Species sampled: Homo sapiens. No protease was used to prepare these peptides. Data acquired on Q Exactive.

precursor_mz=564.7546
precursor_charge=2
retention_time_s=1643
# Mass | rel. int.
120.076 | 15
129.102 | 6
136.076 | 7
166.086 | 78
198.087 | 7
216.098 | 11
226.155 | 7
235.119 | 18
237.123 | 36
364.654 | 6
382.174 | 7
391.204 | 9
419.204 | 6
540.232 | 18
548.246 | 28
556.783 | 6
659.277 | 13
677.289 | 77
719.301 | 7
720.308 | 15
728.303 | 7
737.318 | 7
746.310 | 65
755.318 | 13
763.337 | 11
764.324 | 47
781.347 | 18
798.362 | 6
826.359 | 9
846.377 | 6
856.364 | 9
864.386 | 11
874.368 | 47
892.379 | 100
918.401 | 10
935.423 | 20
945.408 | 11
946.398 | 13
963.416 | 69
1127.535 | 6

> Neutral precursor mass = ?
Multiplying (m/z − 1.00728) by 2 gives a neutral mass of 1127.495 Da.

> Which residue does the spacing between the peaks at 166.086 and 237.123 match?
It works out to 71.037, which fits alanine (A) (residue mass 71.037).

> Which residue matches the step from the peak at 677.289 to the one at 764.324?
With a residue mass of 87.032, serine (S) matches the gap of 87.035.

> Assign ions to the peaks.
166.09	y1
237.12	y2
235.12	b2
419.20	b4
548.25	b5
677.29	b6
764.32	b7
892.38	b8
963.42	b9
659.28	b6-H2O
746.31	b7-H2O
874.37	b8-H2O
945.41	b9-H2O
946.40	b9-NH3
864.39	a8
935.42	a9
198.09	int. SQ-H2O
216.10	int. SQ
540.23	int. PPSEE

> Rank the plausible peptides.
HPPSEESQAF
Assignment confidence: 0.99

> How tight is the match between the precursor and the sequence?
The m/z should be 564.7515 in theory, so the error is +5.6 ppm.

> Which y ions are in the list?
y1 and y2.

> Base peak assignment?
Ion b8 is the peak at m/z 892.379: the first 8 residues (HPPSEESQ), charge 1+.

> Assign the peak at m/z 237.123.
The signal at m/z 237.123 corresponds to y2, namely the last 2 residues (AF), charge 1+.